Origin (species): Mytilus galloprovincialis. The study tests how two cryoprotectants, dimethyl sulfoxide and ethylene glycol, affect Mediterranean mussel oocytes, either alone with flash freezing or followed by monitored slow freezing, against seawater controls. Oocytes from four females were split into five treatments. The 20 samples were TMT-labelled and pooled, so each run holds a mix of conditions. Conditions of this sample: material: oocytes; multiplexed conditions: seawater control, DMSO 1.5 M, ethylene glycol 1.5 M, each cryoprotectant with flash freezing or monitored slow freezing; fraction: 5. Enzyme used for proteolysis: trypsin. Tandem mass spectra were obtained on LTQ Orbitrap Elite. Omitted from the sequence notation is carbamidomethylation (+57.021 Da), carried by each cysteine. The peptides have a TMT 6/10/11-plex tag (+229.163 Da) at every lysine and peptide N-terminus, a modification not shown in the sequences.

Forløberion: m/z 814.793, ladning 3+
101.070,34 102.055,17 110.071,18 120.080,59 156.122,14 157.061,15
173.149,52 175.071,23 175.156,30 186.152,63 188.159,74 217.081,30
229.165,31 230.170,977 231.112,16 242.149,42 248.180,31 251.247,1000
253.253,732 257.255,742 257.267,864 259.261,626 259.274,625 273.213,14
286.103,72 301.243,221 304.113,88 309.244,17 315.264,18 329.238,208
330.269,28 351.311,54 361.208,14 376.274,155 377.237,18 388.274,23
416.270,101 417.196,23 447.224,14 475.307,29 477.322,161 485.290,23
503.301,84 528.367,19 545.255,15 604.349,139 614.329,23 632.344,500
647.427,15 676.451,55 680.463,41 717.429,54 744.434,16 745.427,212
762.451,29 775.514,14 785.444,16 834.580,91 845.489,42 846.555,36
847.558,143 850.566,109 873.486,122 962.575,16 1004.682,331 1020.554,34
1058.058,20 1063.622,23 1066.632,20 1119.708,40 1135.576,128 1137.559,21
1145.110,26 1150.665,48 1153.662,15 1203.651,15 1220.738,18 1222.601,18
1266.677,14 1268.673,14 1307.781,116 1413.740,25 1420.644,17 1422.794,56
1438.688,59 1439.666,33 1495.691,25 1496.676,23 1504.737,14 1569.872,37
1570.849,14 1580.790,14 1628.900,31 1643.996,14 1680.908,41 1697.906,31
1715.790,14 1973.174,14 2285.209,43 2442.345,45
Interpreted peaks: 376.274 y1, 477.322 y2, 834.580 y3, 1004.682 y5, 1119.708 y6, 1307.781 y8, 1569.872 y10, 785.444 y10^2+, 329.238 b1, 416.270 b2, 503.301 b3, 632.344 b4, 745.427 b5, 873.486 b6, 1020.554 b7, 1135.576 b8, 1222.601 b9, 1438.688 b11, 1495.691 b12, 1680.908 y11-NH3, 485.290 b3-H2O, 614.329 b4-H2O, 301.243 a1, 388.274 a2, 475.307 a3, 604.349 a4, 717.429 a5, 845.489 a6, 2442.345 precursor, 286.103 int(SSE-H2O), 304.113 int(SSE), 417.196 int(SSEL), 528.367 int(GIK), 101.070 Q immonium, 102.055 E immonium, 120.080 F immonium, 230.170 cleaved tag
What it could be:
  VSSELQFDSTDGIKTK: 99%
Modified residues: only the fixed ones | Calculated monoisotopic mass: 2441.3622 Da | Bonds covered: 15 of 15 | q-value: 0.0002 | Observed mass: 2441.357 Da | Order not shown by the fragments: none